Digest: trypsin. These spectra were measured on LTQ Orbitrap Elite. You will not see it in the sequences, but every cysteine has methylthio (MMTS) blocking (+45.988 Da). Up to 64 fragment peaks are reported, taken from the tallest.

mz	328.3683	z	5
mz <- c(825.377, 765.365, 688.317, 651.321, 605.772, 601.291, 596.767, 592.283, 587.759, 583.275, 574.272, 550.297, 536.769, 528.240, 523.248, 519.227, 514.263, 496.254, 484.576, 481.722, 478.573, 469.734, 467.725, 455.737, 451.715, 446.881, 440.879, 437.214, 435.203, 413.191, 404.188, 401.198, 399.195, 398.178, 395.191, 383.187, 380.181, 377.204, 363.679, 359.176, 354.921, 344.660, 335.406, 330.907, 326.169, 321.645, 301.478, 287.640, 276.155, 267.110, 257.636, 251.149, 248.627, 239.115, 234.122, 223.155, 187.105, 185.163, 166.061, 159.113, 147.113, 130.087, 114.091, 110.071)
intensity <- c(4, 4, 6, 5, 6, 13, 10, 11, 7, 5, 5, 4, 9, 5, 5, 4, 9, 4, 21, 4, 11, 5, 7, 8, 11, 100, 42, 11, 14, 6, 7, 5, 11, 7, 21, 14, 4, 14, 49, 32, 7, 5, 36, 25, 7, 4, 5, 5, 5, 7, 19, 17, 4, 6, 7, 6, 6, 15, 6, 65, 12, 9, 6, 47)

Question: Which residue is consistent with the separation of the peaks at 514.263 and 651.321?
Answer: Difference 137.058, in line with histidine (H) (residue mass 137.059).

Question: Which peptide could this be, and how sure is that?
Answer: SVLHEGLHNHHTEK (confidence 99%)

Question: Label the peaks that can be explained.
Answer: {"y1": 147.113, "y2": 276.155, "y3": 377.204, "y4": 514.263, "y4++": 257.636, "y5": 651.321, "y5++": 326.169, "y6": 765.365, "y6++": 383.187, "y7++": 451.715, "y7+++": 301.478, "y9++": 536.769, "y10++": 601.291, "y10+++": 401.198, "y11+++": 446.881, "y12+++": 484.576, "b2": 187.105, "y1-NH3": 130.087, "y4-H2O": 496.254, "y4-H2O++": 248.627, "y10-H2O++": 592.283, "a2": 159.113, "int LH-CO": 223.155, "int HT": 239.115, "int LH": 251.149, "int HE": 267.110, "int LHEG": 437.214, "Imm-H": 110.071}

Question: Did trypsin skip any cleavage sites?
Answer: It has none.

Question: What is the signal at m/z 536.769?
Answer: m/z 536.769 is labelled y9++, which refers to the last 9 residues (GLHNHHTEK), charge 2+.

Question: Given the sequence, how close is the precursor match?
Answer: From the calculated m/z, 328.3687, an error of -1.1 ppm follows.